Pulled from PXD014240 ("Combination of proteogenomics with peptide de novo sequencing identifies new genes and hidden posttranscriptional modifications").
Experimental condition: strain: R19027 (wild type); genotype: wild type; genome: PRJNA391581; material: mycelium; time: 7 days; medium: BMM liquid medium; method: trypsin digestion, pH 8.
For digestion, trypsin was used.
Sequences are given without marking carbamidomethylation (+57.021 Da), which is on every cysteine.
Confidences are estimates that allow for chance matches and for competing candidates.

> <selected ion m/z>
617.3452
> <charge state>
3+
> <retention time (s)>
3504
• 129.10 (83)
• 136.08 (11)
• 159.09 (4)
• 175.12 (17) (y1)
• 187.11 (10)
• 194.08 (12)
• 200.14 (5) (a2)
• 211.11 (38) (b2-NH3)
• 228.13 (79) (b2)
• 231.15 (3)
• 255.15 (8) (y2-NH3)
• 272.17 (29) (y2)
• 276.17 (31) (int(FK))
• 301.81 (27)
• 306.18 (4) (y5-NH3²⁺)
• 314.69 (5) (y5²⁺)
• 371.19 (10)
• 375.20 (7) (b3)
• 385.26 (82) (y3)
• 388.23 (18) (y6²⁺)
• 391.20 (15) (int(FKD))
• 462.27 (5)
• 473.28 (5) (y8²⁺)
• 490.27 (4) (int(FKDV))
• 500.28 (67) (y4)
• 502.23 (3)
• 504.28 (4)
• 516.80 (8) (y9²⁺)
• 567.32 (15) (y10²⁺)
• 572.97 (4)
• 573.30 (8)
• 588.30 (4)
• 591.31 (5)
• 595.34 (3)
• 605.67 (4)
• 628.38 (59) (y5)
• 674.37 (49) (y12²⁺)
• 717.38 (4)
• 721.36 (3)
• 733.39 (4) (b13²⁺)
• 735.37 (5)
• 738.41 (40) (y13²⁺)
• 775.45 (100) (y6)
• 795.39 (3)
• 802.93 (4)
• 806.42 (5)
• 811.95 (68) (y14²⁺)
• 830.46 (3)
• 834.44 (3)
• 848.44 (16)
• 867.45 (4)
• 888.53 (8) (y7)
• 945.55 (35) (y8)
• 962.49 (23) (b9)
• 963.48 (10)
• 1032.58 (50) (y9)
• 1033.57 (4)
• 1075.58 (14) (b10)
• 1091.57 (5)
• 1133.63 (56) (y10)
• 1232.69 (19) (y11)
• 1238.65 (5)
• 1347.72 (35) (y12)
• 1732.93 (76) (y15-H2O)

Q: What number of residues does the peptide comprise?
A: 16 residues long.

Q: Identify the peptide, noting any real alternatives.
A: VQFKDVTSGIFKDIPR
Probability correct: 99%
Runners-up: -